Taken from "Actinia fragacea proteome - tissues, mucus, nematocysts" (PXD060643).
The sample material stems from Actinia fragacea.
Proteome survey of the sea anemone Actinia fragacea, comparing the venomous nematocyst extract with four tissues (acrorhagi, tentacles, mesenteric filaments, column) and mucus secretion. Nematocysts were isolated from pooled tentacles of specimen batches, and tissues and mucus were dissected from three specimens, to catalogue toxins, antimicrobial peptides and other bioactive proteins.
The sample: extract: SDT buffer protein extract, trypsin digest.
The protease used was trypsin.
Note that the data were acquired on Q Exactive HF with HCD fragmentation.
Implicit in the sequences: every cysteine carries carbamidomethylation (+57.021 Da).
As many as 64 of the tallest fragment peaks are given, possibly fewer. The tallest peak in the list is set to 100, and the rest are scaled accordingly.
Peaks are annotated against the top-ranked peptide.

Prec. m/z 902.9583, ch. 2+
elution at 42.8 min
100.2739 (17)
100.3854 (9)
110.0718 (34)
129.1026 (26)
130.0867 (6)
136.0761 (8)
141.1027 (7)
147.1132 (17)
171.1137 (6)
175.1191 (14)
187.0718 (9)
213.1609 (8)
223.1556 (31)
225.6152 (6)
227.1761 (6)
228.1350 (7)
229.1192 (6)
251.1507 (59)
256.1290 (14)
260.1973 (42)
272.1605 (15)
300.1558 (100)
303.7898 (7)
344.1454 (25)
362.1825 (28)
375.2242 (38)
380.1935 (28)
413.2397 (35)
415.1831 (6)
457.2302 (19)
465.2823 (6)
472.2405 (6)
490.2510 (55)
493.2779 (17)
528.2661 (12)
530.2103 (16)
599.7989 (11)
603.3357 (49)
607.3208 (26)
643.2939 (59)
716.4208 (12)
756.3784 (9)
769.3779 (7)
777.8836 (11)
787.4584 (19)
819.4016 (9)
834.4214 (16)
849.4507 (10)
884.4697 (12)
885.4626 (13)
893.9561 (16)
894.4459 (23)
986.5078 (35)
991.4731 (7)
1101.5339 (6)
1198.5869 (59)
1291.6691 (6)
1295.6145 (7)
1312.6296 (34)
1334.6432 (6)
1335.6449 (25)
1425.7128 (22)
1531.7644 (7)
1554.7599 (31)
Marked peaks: 175.1191: y1; 849.4507: y7; 986.5078: y8; 1101.5339: y9; 1198.5869: y10; 599.7989: y10^2+; 1312.6296: y11; 1425.7128: y12; 1554.7599: y13; 777.8836: y13^2+; 834.4214: y14^2+; 251.1507: b2; 380.1935: b3; 493.2779: b4; 607.3208: b5; 819.4016: b7; 1295.6145: y11-NH3; 769.3779: y13-NH3^2+; 362.1825: b3-H2O; 223.1556: a2; 465.2823: a4; 893.9561: prec-H2O^2+; 894.4459: prec-NH3^2+; 228.1350: int. IN; 110.0718: immonium H
Interpretation: HLEINPDHSIMETLR (confidence 99%)
Formula: C77H125N23O25S | Error: +4.6 ppm | Share of listed intensity explained: 42% | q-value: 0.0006 | Precursor neutral mass: 1803.902 Da | Order taken from the database: S9-L14